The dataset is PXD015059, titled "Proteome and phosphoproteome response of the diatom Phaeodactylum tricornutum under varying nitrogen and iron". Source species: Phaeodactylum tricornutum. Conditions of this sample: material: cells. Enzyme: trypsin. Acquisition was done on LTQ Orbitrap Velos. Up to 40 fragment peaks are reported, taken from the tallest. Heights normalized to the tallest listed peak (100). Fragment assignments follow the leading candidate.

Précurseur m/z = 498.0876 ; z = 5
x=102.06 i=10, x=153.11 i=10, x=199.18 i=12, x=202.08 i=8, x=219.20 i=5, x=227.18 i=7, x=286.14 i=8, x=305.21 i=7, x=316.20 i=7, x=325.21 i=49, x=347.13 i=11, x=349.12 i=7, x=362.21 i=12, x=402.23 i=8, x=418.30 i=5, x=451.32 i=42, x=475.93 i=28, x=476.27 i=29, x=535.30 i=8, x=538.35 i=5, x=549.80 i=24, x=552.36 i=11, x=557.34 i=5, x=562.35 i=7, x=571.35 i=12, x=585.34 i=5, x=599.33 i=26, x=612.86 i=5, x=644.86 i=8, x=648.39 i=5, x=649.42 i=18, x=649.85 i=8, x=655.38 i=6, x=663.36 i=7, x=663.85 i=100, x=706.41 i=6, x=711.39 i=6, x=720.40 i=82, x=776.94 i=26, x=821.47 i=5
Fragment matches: 451.32 -> y1; 552.36 -> y2; 649.42 -> y3; 325.21 -> y3²⁺; 821.47 -> y5; 549.80 -> b6²⁺; 599.33 -> b7²⁺; 663.85 -> b8²⁺; 720.40 -> b9²⁺; 776.94 -> b10²⁺; 316.20 -> y3-H2O²⁺; 402.23 -> y5-H2O²⁺; 476.27 -> b5-H2O²⁺; 711.39 -> b9-H2O²⁺; 199.18 -> LL-CO internal; 227.18 -> LL internal; 286.14 -> LGD internal; 102.06 -> E immonium
Best candidate: [iTRAQ8plex]-YFRPTEVELLLGDPTK[iTRAQ8plex]
Assignment confidence: 99%
Chemical formula: C101[13C]14H184N26[15N]2O32; Calculated monoisotopic mass: 2485.4042 Da; Matched intensity: 72%; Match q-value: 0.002